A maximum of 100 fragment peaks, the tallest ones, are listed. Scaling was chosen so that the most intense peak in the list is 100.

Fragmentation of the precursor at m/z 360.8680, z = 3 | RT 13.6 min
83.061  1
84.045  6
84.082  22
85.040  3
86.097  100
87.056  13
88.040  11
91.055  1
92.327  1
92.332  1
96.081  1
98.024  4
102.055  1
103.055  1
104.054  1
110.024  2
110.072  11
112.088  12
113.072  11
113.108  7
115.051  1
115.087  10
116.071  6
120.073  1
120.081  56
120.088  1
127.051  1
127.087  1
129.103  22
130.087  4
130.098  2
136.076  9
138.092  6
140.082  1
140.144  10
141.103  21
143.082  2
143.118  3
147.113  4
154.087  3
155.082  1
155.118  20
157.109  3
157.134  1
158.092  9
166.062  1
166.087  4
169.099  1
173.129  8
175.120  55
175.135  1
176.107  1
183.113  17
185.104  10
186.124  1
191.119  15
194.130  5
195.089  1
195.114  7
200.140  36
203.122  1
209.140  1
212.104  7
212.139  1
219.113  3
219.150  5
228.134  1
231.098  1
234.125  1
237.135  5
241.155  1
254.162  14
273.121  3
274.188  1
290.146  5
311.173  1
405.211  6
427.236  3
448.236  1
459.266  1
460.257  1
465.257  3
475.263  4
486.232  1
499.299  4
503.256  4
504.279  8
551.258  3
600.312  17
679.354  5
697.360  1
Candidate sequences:
#1 NLPRPNVDR	98%
Calculated monoisotopic mass: 1079.5836 Da
Share of listed intensity explained: 43%
Bond coverage: 6 of 8
Precursor neutral mass: 1079.582 Da
Interpreted peaks:
86.097 imm. L/I
87.056 a1
88.040 imm. D
112.088 imm. R-NH3
157.109 y1-H2O
158.092 y1-NH3
175.120 y1
195.114 y3++
200.140 a2
228.134 b2
273.121 y2-NH3
290.146 y2
311.173 internal PNV
427.236 y7++
465.257 internal PRPN
475.263 y8-NH3++
486.232 y4-NH3
503.256 y4
600.312 y5
679.354 internal PRPNVD

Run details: Digestion was done with trypsin. How were the ions fragmented? By HCD.